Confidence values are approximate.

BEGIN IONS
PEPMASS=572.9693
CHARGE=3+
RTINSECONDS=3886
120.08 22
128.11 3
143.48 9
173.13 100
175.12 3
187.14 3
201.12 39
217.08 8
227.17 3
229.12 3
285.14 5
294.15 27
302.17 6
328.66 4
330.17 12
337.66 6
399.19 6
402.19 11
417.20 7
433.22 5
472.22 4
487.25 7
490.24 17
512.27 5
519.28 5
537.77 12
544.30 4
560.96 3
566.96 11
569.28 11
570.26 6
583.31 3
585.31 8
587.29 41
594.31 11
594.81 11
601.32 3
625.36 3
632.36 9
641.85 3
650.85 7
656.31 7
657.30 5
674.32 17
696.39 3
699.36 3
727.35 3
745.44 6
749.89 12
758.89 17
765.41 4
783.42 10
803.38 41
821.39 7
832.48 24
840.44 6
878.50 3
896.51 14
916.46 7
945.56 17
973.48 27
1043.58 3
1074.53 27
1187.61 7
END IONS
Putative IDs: no confident match
Observed mass: 1715.886 Da

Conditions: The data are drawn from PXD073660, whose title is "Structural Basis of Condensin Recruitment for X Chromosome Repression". The sample was sourced from Caenorhabditis elegans. Sample details: treatment: BS3 cross-linking; dose: 0.5 mM BS3; extract: in-gel trypsin digest of cross-linked bands. The protease here was trypsin. Data were collected on Orbitrap Ascend.